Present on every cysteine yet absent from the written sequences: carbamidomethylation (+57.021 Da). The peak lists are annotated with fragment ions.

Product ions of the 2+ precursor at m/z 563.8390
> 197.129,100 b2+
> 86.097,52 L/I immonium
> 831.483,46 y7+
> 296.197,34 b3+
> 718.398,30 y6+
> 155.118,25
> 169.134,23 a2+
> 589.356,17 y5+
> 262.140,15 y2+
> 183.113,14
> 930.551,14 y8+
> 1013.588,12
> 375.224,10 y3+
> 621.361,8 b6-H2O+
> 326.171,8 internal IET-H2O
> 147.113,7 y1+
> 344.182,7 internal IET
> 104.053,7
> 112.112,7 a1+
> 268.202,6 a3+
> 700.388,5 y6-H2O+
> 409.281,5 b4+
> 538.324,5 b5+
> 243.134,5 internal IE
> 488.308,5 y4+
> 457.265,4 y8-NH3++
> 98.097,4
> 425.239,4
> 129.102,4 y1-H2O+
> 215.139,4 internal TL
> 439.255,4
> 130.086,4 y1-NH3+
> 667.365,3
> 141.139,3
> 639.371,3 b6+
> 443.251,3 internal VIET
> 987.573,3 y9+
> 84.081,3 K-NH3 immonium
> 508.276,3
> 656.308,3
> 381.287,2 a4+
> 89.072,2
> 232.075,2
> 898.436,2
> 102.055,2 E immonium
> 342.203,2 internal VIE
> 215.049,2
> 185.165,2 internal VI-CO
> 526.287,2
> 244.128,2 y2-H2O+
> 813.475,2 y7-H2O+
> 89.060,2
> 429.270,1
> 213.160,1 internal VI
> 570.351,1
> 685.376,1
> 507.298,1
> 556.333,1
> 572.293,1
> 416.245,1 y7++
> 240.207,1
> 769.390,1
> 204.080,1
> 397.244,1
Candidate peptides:
  (+26.02)-IGVIETLLDK: likely

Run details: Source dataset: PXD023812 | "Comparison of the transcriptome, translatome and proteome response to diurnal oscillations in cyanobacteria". The sample was sourced from Synechocystis sp. PCC 6803 substr. GT-I. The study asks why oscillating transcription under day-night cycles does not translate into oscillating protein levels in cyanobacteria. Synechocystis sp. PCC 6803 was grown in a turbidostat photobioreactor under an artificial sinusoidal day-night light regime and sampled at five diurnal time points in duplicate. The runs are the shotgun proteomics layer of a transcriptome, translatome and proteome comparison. Sample details: strain: PCC 6803 substrain GT-I; material: cells; medium: BG-11; setting: turbidostat photobioreactor, artificial day-night light regime, 7% CO2. The enzyme used for digestion was trypsin. Fragmentation by HCD; spectra measured on Q Exactive HF.